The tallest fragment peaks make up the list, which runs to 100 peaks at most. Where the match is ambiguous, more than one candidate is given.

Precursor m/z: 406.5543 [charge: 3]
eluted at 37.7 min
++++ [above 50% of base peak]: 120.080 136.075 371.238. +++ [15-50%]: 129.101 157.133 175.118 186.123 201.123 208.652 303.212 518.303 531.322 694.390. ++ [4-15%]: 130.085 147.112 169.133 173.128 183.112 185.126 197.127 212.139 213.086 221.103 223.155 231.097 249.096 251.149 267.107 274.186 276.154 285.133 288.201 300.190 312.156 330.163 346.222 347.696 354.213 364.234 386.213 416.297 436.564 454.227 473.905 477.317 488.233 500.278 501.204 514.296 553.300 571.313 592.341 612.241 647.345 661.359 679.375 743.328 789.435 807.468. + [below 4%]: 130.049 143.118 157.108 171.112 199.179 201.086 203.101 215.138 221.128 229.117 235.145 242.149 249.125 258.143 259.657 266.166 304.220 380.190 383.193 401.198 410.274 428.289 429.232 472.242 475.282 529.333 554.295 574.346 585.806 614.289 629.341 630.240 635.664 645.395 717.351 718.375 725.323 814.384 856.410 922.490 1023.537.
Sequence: VTEVAAEFPVR
ID confidence: 99%
Also possible: n/a
Elemental formula: C55H88N14O17
Theoretical neutral mass: 1216.6452 Da
Share of listed intensity explained: 45%
Cleavages seen: 9 of 10
From protein: Anamorsin homolog (T20B12.7, P41847)
Protein positions: 105-115
Organism: Caenorhabditis elegans
Precursor neutral mass: 1216.641 Da
Labelled peaks:
| m/z | ion |
|---|---|
| 175.118 | y1 |
| 274.186 | y2 |
| 371.238 | y3 |
| 186.123 | y3^2+ |
| 518.303 | y4 |
| 259.657 | y4^2+ |
| 647.345 | y5 |
| 718.375 | y6 |
| 201.123 | b2 |
| 330.163 | b3 |
| 429.232 | b4 |
| 571.313 | b6 |
| 157.108 | y1-H2O |
| 354.213 | y3-NH3 |
| 629.341 | y5-H2O |
| 386.213 | y7-H2O^2+ |
| 183.112 | b2-H2O |
| 312.156 | b3-H2O |
| 553.300 | b6-H2O |
| 173.128 | a2 |
| 143.118 | int(VA-CO) |
| 169.133 | int(PV-CO) |
| 171.112 | int(VA) |
| 197.127 | int(PV) |
| 201.086 | int(AE) |
| 203.101 | int(TE-CO) |
| 213.086 | int(TE-H2O) |
| 229.117 | int(EV) |
| 231.097 | int(TE) |
| 242.149 | int(VAA) |
| 401.198 | int(TEVA) |
| 120.080 | F immonium |

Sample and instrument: Material from Caenorhabditis elegans was analysed. The protein sample was treated with trypsin for digestion. Instrument used: Orbitrap Exploris 480. Fragmentation used: HCD.